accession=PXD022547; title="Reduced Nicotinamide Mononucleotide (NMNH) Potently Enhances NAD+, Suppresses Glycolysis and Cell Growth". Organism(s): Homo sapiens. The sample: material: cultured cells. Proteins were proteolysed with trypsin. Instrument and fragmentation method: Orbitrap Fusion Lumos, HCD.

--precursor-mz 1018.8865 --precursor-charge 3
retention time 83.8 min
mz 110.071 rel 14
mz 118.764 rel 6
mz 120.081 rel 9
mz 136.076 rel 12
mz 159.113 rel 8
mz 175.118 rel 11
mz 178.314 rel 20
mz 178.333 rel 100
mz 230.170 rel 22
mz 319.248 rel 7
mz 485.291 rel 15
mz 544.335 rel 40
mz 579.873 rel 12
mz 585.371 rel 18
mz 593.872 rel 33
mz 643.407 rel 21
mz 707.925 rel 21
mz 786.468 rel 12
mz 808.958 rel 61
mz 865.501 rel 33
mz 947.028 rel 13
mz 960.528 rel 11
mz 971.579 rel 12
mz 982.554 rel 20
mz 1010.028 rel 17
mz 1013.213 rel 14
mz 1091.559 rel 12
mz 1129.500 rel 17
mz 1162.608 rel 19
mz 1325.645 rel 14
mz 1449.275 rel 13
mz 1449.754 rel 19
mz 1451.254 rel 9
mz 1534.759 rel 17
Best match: [TMT6plex]-KK[TMT6plex]GWEVVESDLYAMNFNPIISR 0.70; else K[TMT6plex]K[TMT6plex]GWEVVESDLYAMNFNPIISR 0.30
Positional isomers that this scan does not fully resolve.
Taxon: Homo sapiens; Observed mass: 3053.638 Da
Matched peaks (top candidate):
y1: 175.118
y5: 585.371
y8: 960.528
y9: 1091.559
y10: 1162.608
y11: 1325.645
b5++: 544.335
b6++: 593.872
b7++: 643.407
b8++: 707.925
b10++: 808.958
b11++: 865.501
b12++: 947.028
b13++: 982.554
parent-NH3+++: 1013.213
immonium F: 120.081
immonium Y: 136.076
whole tag: 230.170